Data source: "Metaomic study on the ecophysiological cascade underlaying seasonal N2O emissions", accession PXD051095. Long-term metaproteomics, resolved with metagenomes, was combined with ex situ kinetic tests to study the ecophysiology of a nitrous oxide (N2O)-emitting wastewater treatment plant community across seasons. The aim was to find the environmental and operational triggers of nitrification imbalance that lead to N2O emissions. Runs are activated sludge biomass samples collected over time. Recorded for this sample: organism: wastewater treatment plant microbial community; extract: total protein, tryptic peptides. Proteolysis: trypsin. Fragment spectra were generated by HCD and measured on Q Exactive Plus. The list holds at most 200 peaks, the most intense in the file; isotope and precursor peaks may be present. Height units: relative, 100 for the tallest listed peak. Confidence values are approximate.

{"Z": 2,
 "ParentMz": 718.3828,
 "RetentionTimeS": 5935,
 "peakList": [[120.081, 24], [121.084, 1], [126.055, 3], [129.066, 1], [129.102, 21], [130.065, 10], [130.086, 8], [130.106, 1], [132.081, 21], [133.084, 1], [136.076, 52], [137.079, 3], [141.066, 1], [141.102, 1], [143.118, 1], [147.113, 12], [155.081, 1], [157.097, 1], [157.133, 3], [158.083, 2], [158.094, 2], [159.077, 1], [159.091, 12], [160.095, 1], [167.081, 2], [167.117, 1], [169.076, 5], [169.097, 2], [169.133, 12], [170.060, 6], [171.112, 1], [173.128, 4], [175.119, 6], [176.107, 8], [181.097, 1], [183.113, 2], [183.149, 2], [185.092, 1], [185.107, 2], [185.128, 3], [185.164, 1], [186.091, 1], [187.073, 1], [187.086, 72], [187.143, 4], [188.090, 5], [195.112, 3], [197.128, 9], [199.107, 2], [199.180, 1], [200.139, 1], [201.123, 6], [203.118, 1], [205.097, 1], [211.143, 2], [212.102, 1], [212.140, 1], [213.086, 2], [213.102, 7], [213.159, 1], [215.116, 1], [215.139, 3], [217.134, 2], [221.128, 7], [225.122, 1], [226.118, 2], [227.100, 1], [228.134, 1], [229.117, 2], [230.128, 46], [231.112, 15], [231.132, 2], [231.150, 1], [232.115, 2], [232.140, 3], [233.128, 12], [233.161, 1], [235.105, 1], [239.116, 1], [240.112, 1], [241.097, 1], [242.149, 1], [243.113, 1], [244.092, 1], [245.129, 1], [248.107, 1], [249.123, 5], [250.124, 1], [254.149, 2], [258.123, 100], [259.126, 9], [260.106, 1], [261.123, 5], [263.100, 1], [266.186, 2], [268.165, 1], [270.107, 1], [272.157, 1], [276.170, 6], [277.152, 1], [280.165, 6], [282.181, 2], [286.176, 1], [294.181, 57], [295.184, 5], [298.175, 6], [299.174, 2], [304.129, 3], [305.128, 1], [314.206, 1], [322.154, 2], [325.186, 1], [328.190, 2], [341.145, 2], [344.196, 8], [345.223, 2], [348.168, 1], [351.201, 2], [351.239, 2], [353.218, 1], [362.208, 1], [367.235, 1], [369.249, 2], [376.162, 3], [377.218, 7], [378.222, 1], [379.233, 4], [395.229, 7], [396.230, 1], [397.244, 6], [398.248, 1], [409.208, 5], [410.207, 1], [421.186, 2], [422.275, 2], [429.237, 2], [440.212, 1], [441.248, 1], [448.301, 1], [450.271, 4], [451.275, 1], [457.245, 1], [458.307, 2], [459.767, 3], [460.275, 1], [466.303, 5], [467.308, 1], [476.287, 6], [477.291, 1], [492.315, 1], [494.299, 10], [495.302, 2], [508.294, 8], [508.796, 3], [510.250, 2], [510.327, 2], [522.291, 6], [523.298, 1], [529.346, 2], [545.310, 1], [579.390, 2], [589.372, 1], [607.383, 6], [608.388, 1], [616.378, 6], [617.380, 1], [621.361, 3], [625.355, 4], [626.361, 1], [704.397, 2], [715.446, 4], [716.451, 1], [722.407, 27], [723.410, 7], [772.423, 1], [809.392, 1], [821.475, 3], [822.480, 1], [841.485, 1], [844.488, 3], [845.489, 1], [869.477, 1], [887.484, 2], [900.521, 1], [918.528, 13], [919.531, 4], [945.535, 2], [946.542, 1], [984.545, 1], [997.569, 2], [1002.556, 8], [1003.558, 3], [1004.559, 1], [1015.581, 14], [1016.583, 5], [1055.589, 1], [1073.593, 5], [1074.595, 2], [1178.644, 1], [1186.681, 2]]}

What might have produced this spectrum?
1. AWYPPVTVIDFK | very strong, 98%

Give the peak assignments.
147.113 [y_1+], 294.181 [y_2+], 409.208 [y_3+], 522.291 [y_4+], 621.361 [y_5+], 722.407 [y_6+], 821.475 [y_7+], 918.528 [y_8+], 459.767 [y_8++], 1015.581 [y_9+], 508.294 [y_9++], 1178.644 [y_10+], 258.123 [b_2+], 421.186 [b_3+], 129.102 [y_1-H2O+], 130.086 [y_1-NH3+], 276.170 [y_2-H2O+], 277.152 [y_2-NH3+], 704.397 [y_6-H2O+], 900.521 [y_8-H2O+], 997.569 [y_9-H2O+], 240.112 [b_2-H2O+], 230.128 [a_2+], 167.117 [PP-CO internal], 169.133 [PV-CO internal], 173.128 [VT-CO internal], 183.113 [VT-H2O internal], 185.164 [VI-CO internal], 195.112 [PP internal], 197.128 [PV internal], 201.123 [VT internal], 213.159 [VI internal], 229.117 [ID internal], 233.128 [YP-CO internal], 235.105 [DF-CO internal], 261.123 [YP internal], 263.100 [DF internal], 280.165 [PVT-H2O internal], 298.175 [PVT internal], 314.206 [TVI internal], 395.229 [PPVT internal], 397.244 [PVTV internal], 429.237 [TVID internal], 457.245 [YPPV internal], 494.299 [PPVTV internal], 510.327 [PVTVI internal], 607.383 [PPVTVI internal], 625.355 [PVTVID internal], 120.081 [imm F], 136.076 [imm Y], 159.091 [imm W], 121.084 [imm F M+1], 130.106 [y_1-H2O+ M+1], 137.079 [imm Y M+1], 160.095 [imm W M+1], 231.132 [a_2+ M+1], 259.126 [b_2+ M+1], 295.184 [y_2+ M+1], 396.230 [PPVT internal M+1], 398.248 [PVTV internal M+1], 410.207 [y_3+ M+1], 495.302 [PPVTV internal M+1], 508.796 [y_9++ M+1], 523.298 [y_4+ M+1], 608.388 [PPVTVI internal M+1], 626.361 [PVTVID internal M+1], 723.410 [y_6+ M+1], 822.480 [y_7+ M+1], 919.531 [y_8+ M+1], 1016.583 [y_9+ M+1]

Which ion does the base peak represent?
At m/z 258.123 the ion is b_2+, which denotes the first 2 residues (AW), charge 1+.